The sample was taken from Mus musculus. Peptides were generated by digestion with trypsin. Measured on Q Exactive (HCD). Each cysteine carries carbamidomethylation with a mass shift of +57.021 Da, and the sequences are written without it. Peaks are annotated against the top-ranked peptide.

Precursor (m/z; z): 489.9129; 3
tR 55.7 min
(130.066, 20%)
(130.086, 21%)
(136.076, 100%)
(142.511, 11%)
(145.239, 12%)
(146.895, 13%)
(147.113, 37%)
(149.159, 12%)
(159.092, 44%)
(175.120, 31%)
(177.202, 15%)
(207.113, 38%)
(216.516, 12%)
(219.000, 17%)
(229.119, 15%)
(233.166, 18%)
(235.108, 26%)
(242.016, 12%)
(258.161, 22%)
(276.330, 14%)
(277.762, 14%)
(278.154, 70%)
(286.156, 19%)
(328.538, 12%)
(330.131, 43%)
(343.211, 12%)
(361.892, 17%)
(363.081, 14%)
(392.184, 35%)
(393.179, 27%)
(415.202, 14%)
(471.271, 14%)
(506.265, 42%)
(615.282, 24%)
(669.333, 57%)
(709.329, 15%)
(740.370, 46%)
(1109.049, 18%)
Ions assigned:
* 130.086 = y1-NH3
* 136.076 = immonium Y
* 147.113 = y1
* 159.092 = immonium W
* 207.113 = AY-CO internal
* 229.119 = VE internal
* 235.108 = AY internal
* 258.161 = a2
* 278.154 = y2
* 286.156 = b2
* 330.131 = EEA internal
* 392.184 = YLD internal
* 393.179 = y3
* 415.202 = b3
* 506.265 = y4
* 615.282 = b5
* 669.333 = y5
* 740.370 = y6
Possible identities: {"WVEEAIAYLDMK": 0.99}
Molecular formula: C68H102N14O20S; Calculated mass: 1466.7116 Da; Explained intensity: 69%; Cleavages seen: 9 of 11; From protein: C-C motif chemokine 7 (Ccl7, Q03366); Species: Mus musculus; Neutral mass: 1466.717 Da